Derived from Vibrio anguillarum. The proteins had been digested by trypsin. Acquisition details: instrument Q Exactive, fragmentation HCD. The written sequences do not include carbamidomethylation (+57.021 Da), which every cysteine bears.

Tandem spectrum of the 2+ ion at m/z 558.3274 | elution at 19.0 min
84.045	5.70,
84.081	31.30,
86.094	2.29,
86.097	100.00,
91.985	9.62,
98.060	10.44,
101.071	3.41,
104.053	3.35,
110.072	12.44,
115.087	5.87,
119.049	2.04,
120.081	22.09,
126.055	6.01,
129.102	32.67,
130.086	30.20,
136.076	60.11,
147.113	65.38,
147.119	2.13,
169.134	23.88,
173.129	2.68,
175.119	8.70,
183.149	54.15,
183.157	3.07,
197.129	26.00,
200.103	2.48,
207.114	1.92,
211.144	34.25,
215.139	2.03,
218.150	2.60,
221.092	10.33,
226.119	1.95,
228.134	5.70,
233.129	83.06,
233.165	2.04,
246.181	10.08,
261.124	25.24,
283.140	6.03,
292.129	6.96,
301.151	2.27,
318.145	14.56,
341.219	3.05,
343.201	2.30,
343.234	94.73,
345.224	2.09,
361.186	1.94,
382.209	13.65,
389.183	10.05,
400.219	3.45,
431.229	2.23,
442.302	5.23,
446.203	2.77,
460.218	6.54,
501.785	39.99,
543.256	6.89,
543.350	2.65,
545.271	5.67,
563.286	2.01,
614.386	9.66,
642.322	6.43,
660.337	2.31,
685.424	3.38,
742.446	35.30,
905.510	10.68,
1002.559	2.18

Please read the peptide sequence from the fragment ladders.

The 2+ precursor ion, m/z 558.3274, has neutral mass 1114.640 Da.

y series, read from the C-terminus, starting from water plus a proton (19.018):
y1 147.113: +128.095 = K
y2 246.181: +99.068 = V
y3 343.234: +97.053 = P
y4 442.302: +99.068 = V
y5 543.350: +101.048 = T
y6 614.386: +71.036 = A
y7 685.424: +71.038 = A
y8 742.446: +57.022 = G
y9 905.510: +163.064 = Y
y10 1002.559: +97.049 = P
The gap from the last y ion to the whole peptide (MH+) is 113.09, which corresponds to L/I

b series, read from the N-terminus, beginning at a proton (1.007):
b2 211.144: +210.137 = a gap (could be L/I + P, in either order)
b4 431.229: +220.085 = a gap (could be G + Y, in either order)

LPYGAATVPVK, calculated mass 1114.639 Da, is the peptide that was matched. The steps do not tell L from I, so the letters chosen there are not shown by the ladders.

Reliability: firm
Marked peaks: imm. K-NH3 (84.081) | imm. L/I (86.097) | y1-H2O (129.102) | y1-NH3 (130.086) | imm. Y (136.076) | y1 (147.113) | internal VP-CO (169.134) | a2 (183.149) | internal VP (197.129) | internal GAA (200.103) | b2 (211.144) | internal YG (221.092) | internal PY-CO (233.129) | y2 (246.181) | internal PY (261.124) | internal YGA (292.129) | internal GAAT (301.151) | internal PYG (318.145) | y3 (343.234) | internal PYGA (389.183) | b4 (431.229) | y4 (442.302) | internal PYGAA (460.218) | y10^2+ (501.785) | y5 (543.350) | y6 (614.386) | y7 (685.424) | y8 (742.446) | y9 (905.510) | y10 (1002.559)